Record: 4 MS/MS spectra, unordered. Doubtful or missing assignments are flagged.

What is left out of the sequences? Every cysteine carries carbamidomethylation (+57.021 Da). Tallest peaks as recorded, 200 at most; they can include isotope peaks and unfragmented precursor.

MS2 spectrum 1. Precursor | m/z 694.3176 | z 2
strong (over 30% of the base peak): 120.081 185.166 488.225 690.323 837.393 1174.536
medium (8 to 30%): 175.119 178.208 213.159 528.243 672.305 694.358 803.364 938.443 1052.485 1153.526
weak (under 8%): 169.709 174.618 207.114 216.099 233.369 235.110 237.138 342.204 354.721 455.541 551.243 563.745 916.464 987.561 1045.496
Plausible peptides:
  FSTNTFPSW[Oxidation]ER (moderate, 65%)
  FSTNTFP[Oxidation]SWER (very low, 10%)
These differ only in where the modification sits.
Ions assigned under the best match: 120.081 (imm F) | 175.119 (y1+) | 207.114 (a2+) | 216.099 (internal-TN) | 235.110 (b2+) | 488.225 (y3-H2O+) | 551.243 (b5+) | 672.305 (y5-H2O+) | 690.323 (y5+) | 837.393 (y6+) | 938.443 (y7+) | 1052.485 (y8+) | 1153.526 (y9+)

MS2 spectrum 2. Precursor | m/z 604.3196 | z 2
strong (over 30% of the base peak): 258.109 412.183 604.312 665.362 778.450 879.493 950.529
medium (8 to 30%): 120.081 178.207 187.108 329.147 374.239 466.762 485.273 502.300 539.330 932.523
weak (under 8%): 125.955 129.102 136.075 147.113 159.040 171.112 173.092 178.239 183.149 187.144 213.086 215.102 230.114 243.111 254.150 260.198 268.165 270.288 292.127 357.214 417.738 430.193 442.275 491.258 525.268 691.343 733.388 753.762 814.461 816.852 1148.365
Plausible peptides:
  [Carbamyl]-DVATLYQNLK (high, 90%)
Ions assigned: 129.102 (y1-H2O+) | 136.075 (imm Y) | 147.113 (y1+) | 159.040 (b1+) | 171.112 (internal-VA) | 173.092 (internal-AT) | 230.114 (a2+) | 243.111 (internal-QN) | 258.109 (b2+) | 260.198 (y2+) | 292.127 (internal-YQ) | 329.147 (b3+) | 357.214 (y3-NH3+) | 374.239 (y3+) | 412.183 (b4-H2O+) | 430.193 (b4+) | 466.762 (y8-H2O++) | 485.273 (y4-NH3+) | 502.300 (y4+) | 525.268 (b5-H2O+) | 665.362 (y5+) | 778.450 (y6+) | 879.493 (y7+) | 932.523 (y8-H2O+) | 950.529 (y8+)

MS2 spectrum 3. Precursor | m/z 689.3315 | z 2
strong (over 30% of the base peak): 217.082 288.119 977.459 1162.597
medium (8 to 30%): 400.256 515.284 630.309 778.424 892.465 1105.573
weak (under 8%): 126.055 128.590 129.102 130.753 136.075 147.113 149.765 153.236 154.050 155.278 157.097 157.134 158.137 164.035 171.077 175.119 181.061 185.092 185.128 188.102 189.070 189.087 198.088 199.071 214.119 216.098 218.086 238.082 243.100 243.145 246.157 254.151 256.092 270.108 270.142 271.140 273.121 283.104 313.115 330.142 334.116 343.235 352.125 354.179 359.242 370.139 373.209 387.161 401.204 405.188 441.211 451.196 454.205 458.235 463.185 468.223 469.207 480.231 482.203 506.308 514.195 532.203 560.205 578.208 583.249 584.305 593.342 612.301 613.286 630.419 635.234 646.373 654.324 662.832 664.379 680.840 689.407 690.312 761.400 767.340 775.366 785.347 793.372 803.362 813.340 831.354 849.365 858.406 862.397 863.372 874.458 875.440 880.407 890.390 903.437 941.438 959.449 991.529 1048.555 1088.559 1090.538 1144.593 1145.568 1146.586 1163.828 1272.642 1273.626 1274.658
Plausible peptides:
  SEAIPSYN[Deamidated]DGPVK (very high, 99%)
Ions assigned: 129.102 (y1-H2O+) | 136.075 (imm Y) | 147.113 (y1+) | 157.097 (internal-PS-CO) | 157.134 (internal-AI-CO) | 158.137 (internal-AI-CO iso1) | 185.092 (internal-PS) | 185.128 (internal-AI) | 189.087 (a2+) | 199.071 (b2-H2O+) | 217.082 (b2+) | 218.086 (b2+ iso1) | 254.151 (internal-GPV) | 270.108 (b3-H2O+) | 288.119 (b3+) | 343.235 (y3+) | 373.209 (a4+) | 400.256 (y4+) | 401.204 (b4+) | 463.185 (internal-PSYN[Deamidated]) | 480.231 (y9-H2O++) | 515.284 (y5+) | 578.208 (internal-PSYN[Deamidated]D) | 612.301 (y6-H2O+) | 613.286 (y6-NH3+) | 630.309 (y6+) | 635.234 (internal-PSYN[Deamidated]DG) | 775.366 (y7-H2O+) | 793.372 (y7+) | 862.397 (y8-H2O+) | 863.372 (b8+) | 880.407 (y8+) | 959.449 (y9-H2O+) | 977.459 (y9+) | 1090.538 (y10+)

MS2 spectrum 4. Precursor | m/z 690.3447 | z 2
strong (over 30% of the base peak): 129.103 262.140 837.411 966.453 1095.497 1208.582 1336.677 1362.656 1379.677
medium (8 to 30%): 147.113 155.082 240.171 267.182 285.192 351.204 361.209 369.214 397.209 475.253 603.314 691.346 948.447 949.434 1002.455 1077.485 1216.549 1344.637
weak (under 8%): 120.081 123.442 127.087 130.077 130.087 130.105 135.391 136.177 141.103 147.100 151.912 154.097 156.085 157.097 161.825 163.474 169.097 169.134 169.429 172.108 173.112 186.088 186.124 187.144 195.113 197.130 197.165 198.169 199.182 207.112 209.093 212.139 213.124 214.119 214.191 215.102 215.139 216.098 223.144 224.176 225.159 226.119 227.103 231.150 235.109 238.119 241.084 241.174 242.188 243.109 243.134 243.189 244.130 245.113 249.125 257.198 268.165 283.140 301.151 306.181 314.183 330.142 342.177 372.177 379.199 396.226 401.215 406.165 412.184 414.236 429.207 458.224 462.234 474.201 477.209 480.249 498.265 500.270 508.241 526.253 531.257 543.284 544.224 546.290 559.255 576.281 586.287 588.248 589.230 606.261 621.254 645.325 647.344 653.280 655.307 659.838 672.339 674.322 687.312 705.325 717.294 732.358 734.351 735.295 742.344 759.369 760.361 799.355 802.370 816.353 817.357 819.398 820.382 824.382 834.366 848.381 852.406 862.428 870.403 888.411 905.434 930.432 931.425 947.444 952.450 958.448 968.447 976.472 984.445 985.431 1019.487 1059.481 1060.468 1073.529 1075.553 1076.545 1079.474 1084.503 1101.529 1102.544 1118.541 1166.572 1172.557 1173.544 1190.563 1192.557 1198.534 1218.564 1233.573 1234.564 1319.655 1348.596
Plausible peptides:
  [Carbamyl]-KIEEFSGANVDK (high, 90%)
Ions assigned: 120.081 (imm F) | 129.103 (y1-H2O+) | 130.087 (y1-NH3+) | 130.105 (y1-H2O+ iso1) | 147.113 (y1+) | 172.108 (b1+) | 173.112 (b1+ iso1) | 186.088 (internal-AN) | 186.124 (internal-NV-CO) | 207.112 (internal-FS-CO) | 214.119 (internal-NV) | 215.102 (internal-VD) | 215.139 (internal-IE-CO) | 216.098 (internal-SGA) | 235.109 (internal-FS) | 243.109 (internal-GAN) | 243.134 (internal-IE) | 244.130 (y2-H2O+) | 245.113 (y2-NH3+) | 257.198 (a2+) | 262.140 (y2+) | 267.182 (b2-H2O+) | 268.165 (b2-NH3+) | 285.192 (b2+) | 330.142 (internal-SGAN) | 342.177 (internal-GANV) | 361.209 (y3+) | 372.177 (internal-IEE) | 396.226 (b3-H2O+) | 397.209 (b3-NH3+) | 406.165 (internal-EEF) | 414.236 (b3+) | 458.224 (y4-NH3+) | 475.253 (y4+) | 526.253 (b4-NH3+) | 546.290 (y5+) | 586.287 (y6-NH3+) | 603.314 (y6+) | 672.339 (b5-H2O+) | 759.369 (b6-H2O+) | 819.398 (y8-H2O+) | 820.382 (y8-NH3+) | 837.411 (y8+) | 888.411 (b8-NH3+) | 905.434 (b8+) | 948.447 (y9-H2O+) | 949.434 (y9-NH3+) | 966.453 (y9+) | 1002.455 (b9-NH3+) | 1019.487 (b9+) | 1077.485 (y10-H2O+) | 1095.497 (y10+) | 1101.529 (b10-NH3+) | 1118.541 (b10+) | 1190.563 (y11-H2O+) | 1208.582 (y11+) | 1216.549 (b11-NH3+) | 1233.573 (b11+) | 1379.677 (prec+)

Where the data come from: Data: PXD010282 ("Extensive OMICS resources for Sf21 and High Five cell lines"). Species in the dataset: Spodoptera frugiperda and Trichoplusia ni. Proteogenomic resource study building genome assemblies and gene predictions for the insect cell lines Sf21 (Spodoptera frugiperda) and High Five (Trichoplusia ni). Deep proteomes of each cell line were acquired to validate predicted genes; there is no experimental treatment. Proteolysis: trypsin. Note that fragments of known charge are reported as if singly charged.